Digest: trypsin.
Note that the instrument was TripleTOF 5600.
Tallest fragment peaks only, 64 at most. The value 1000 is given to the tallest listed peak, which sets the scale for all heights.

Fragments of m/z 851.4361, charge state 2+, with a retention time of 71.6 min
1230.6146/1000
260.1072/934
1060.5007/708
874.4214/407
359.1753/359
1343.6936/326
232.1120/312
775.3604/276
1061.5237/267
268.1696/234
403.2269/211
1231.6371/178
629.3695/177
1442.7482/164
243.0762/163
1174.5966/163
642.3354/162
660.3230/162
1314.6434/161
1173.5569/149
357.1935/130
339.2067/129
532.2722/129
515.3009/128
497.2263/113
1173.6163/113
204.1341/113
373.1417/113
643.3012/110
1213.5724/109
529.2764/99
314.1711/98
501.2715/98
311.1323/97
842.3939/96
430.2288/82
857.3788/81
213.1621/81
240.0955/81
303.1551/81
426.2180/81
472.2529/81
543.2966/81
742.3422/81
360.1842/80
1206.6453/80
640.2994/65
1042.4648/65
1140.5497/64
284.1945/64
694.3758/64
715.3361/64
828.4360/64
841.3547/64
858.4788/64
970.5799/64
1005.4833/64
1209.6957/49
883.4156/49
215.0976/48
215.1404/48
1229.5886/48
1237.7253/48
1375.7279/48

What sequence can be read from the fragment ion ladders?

Precursor record: m/z 851.4361 | charge 2+ | neutral mass 1700.858 Da.

Take water plus a proton (19.018) as the start and read the y series from the C-terminus:
y2 204.1341: +185.1163 = a gap that could be G + K
y4 403.2269: +199.0928 = a gap that could be A + Q
y5 532.2722: +129.0453 = E
y6 660.3230: +128.0508 = Q
y7 775.3604: +115.0374 = D
y8 874.4214: +99.0610 = V
y9 1060.5007: +186.0793 = W
y11 1230.6146: +170.1139 = a gap that could be A + V, or G + L/I
y12 1343.6936: +113.0790 = L/I
y13 1442.7482: +99.0546 = V
Last y ion to MH+: 259.12 = a gap that could be C(+57.02) + V, or K + M, or M + Q

Series: b; read from: N-terminus; start: a proton (1.007):
b2 260.1072: +259.0999 = a gap that could be C(+57.02) + V, or M + Q
b3 359.1753: +99.0681 = V
b4 472.2529: +113.0776 = L/I
b5 529.2764: +57.0235 = G
b7 828.4360: +299.1596 = a gap that could be L/I + W

b 529.2764 plus y 1060.5007 differs from the neutral mass plus two protons by 113.10 = L/I

These steps get as far as {259.0999}VLGLWVDQE{199.0928}{185.1163}, leaving the gaps open. Read L as L or I.

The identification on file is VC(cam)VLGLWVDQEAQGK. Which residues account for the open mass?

259.0999 = VC(cam) (calculated 259.099)
199.0928 = AQ (calculated 199.096)
185.1163 = GK (calculated 185.116)
Whole peptide: calculated 1700.856 Da, measured 1700.858.

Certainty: high, 99%
Peaks accounted for:
204.1341: y2
232.1120: a2
260.1072: b2
284.1945: int(LGL)
357.1935: int(GLW)
359.1753: b3
403.2269: y4
472.2529: b4
529.2764: b5
532.2722: y5
643.3012: y6-NH3
660.3230: y6
775.3604: y7
828.4360: b7
874.4214: y8
1060.5007: y9
1213.5724: y11-NH3
1230.6146: y11
1343.6936: y12
1442.7482: y13